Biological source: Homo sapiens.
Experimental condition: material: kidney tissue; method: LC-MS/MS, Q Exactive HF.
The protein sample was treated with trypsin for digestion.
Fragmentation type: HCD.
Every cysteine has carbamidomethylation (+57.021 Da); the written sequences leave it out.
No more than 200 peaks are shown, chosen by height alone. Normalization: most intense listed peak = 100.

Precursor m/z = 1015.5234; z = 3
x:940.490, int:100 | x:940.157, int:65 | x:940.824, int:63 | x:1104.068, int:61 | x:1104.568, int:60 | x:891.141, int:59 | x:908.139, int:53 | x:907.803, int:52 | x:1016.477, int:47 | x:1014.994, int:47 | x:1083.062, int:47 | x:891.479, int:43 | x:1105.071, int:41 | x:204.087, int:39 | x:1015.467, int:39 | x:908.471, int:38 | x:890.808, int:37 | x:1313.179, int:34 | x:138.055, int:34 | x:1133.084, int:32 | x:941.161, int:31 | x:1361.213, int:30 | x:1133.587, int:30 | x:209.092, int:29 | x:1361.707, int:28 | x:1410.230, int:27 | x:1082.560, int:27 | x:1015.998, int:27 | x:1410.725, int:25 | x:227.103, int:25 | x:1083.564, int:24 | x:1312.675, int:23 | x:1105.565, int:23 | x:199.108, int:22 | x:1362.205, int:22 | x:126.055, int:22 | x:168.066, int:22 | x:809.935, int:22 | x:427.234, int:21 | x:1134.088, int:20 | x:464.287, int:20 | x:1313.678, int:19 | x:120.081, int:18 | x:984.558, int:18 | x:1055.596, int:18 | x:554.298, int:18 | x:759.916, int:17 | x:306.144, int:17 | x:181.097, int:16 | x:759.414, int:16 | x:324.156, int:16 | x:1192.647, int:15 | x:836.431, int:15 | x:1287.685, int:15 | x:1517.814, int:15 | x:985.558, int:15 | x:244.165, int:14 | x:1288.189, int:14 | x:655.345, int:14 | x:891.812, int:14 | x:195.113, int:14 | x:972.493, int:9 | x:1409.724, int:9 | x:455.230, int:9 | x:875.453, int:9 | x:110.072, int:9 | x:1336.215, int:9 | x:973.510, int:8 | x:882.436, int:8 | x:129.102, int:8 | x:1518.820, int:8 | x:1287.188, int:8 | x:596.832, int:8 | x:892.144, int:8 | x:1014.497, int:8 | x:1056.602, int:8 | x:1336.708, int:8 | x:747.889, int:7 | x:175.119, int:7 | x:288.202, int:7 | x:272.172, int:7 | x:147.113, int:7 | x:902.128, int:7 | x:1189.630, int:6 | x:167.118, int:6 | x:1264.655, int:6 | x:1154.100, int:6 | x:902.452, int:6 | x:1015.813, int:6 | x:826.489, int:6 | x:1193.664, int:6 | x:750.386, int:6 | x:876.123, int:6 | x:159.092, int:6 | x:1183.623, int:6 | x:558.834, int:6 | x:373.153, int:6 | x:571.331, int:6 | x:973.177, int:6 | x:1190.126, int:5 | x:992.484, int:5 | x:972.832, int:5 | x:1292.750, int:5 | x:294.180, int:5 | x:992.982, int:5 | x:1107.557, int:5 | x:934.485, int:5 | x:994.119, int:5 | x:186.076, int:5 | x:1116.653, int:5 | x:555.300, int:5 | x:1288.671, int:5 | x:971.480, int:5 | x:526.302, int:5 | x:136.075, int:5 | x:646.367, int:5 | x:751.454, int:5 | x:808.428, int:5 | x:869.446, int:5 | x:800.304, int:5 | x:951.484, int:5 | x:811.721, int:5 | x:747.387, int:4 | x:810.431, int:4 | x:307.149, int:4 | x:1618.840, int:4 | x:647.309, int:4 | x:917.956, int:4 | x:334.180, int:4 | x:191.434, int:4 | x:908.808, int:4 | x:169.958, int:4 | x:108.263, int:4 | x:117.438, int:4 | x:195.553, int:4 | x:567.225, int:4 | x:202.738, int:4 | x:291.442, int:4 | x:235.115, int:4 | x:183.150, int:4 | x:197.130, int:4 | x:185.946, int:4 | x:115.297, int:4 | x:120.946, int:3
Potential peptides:
1) EPPPPYVTPATFETPEVHAGTGVVGNKPR [confident, 99%]
Modifications: none; Elemental formula: C138H210N36O42; Calculated monoisotopic mass: 3043.5403 Da; Share of listed intensity explained: 52%; Protein's organism: Homo sapiens; Neutral mass: 3043.548 Da
Interpreted peaks:
110.072,imm(H)
120.081,imm(F)
136.075,imm(Y)
175.119,y1
199.108,a2
209.092,b2-H2O
227.103,b2
272.172,y2
306.144,b3-H2O
307.149,b3-H2O isotope
324.156,b3
455.230,internal-PPPY
554.298,y5-NH3
555.300,y5-NH3 isotope
571.331,y5
596.832,y12++
646.367,y13++
655.345,internal-PPPYVT
759.414,y15++
759.916,y15++ isotope
809.935,y16++
810.431,y16++ isotope
826.489,y8
907.803,y26+++
908.139,y26+++ isotope
908.471,y26+++ 2nd isotope
908.808,y26+++ 3rd isotope
940.157,y27+++
940.490,y27+++ isotope
940.824,y27+++ 2nd isotope
941.161,y27+++ 3rd isotope
984.558,y10
985.558,y10 isotope
1055.596,y11
1056.602,y11 isotope
1082.560,y21++
1083.062,y21++ isotope
1083.564,y21++ 2nd isotope
1133.084,y22++
1133.587,y22++ isotope
1134.088,y22++ 2nd isotope
1192.647,y12
1312.675,y25++
1313.179,y25++ isotope
1313.678,y25++ 2nd isotope
1361.213,y26++
1361.707,y26++ isotope
1362.205,y26++ 2nd isotope
1409.724,y27++
1410.230,y27++ isotope
1410.725,y27++ 2nd isotope
1517.814,y15
1518.820,y15 isotope